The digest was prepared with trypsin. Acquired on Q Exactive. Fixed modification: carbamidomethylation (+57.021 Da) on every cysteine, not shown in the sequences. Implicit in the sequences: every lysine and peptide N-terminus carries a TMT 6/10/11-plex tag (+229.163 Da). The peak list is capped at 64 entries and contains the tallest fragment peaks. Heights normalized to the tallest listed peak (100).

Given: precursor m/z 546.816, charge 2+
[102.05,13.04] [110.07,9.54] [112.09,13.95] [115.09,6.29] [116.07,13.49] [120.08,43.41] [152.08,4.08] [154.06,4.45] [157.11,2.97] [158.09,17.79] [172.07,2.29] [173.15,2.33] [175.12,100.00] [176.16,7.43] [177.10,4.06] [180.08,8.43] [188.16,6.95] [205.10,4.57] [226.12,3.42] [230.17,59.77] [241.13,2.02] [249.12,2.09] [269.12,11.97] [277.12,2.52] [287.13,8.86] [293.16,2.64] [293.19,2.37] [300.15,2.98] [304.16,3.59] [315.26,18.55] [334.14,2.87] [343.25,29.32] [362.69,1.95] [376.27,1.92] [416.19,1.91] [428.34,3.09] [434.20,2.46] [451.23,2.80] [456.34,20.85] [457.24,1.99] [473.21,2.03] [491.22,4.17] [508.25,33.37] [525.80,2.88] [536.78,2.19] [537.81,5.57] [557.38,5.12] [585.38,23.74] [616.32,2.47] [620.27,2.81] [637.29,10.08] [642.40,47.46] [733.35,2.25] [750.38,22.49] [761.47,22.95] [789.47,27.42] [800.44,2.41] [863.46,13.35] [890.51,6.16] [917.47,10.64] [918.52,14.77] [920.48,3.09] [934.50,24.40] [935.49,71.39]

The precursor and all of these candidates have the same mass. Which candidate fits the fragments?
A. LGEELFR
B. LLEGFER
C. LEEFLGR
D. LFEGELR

The answer is LLEGFER, option B.

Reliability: very strong, 99%
Fragment assignments: 102.05 imm(E), 112.09 imm(R-NH3), 120.08 imm(F), 157.11 y1-H2O, 158.09 y1-NH3, 175.12 y1, 177.10 int GF-CO, 205.10 int GF, 230.17 tag ion, 249.12 int FE-CO, 277.12 int FE, 287.13 y2-NH3, 300.15 int LEG, 304.16 y2, 315.26 a1, 334.14 int EGF, 343.25 b1, 428.34 a2, 434.20 y3-NH3, 451.23 y3, 456.34 b2, 491.22 y4-NH3, 508.25 y4, 537.81 precursor-H2O++, 557.38 a3, 585.38 b3, 620.27 y5-NH3, 637.29 y5, 642.40 b4, 733.35 y6-NH3, 750.38 y6, 761.47 a5, 789.47 b5, 890.51 a6, 918.52 b6